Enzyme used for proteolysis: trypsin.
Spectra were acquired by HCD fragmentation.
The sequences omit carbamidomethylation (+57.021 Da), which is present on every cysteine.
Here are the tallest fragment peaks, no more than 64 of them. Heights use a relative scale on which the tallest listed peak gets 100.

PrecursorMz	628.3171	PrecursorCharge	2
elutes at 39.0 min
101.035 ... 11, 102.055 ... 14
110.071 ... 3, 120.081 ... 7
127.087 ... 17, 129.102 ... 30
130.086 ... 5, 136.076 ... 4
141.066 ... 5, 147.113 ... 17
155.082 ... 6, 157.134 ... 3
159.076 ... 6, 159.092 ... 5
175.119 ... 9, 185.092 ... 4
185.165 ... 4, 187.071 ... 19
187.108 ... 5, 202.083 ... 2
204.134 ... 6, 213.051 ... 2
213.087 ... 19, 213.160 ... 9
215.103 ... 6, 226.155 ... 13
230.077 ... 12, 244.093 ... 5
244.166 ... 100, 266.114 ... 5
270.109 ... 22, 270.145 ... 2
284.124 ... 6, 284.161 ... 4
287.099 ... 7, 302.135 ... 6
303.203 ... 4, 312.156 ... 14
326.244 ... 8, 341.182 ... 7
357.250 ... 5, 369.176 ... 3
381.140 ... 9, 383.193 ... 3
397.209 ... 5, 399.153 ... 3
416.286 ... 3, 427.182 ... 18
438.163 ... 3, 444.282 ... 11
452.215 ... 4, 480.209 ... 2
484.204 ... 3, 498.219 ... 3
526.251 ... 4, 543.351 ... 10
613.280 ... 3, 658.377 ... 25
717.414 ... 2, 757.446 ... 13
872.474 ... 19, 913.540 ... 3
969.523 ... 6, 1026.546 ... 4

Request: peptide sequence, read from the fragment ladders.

The precursor at m/z 628.3171 with charge 2+ has a neutral mass of 1254.620 Da.

y ladder from the C-terminus, baseline water + proton = 19.018:
y1 147.113: +128.095 = K
y2 244.166: +97.053 = P
y3 357.250: +113.084 = L/I
y4 444.282: +87.032 = S
y5 543.351: +99.069 = V
y6 658.377: +115.026 = D
y7 757.446: +99.069 = V
y8 872.474: +115.028 = D
y9 969.523: +97.049 = P
y10 1026.546: +57.023 = G
From the end of the y ladder to the whole peptide (MH+): 229.08 = tentatively D + N, order unknown

Starting from a proton (1.007), the b series reads from the N-terminus:
b1 101.035: +100.028 = G with the terminal +43.01
b2 230.077: +129.042 = E
b3 287.099: +57.022 = G

(+43.01)-GEGPDVDVSLPK, calculated mass 1254.609 Da, is the peptide that was matched. Telling L from I takes more than these masses.

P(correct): 0.99
Assignments:
m/z 147.113: y1
m/z 244.166: y2
m/z 357.250: y3
m/z 444.282: y4
m/z 543.351: y5
m/z 658.377: y6
m/z 757.446: y7
m/z 872.474: y8
m/z 969.523: y9
m/z 1026.546: y10
m/z 101.035: b1
m/z 230.077: b2
m/z 287.099: b3
m/z 129.102: y1-H2O
m/z 130.086: y1-NH3
m/z 226.155: y2-H2O
m/z 202.083: a2
m/z 127.087: int(GP-CO)
m/z 155.082: int(GP)
m/z 159.076: int(EG-CO)
m/z 185.092: int(PD-CO)
m/z 187.071: int(EG)
m/z 187.108: int(VS)
m/z 213.087: int(PD)
m/z 215.103: int(DV)
m/z 266.114: int(EGP-H2O)
m/z 270.109: int(GPD)
m/z 284.124: int(EGP)
m/z 302.135: int(DVS)
m/z 312.156: int(PDV)
m/z 369.176: int(GPDV)
m/z 399.153: int(EGPD)
m/z 427.182: int(PDVD)
m/z 526.251: int(PDVDV)
m/z 613.280: int(PDVDVS)
m/z 102.055: imm. E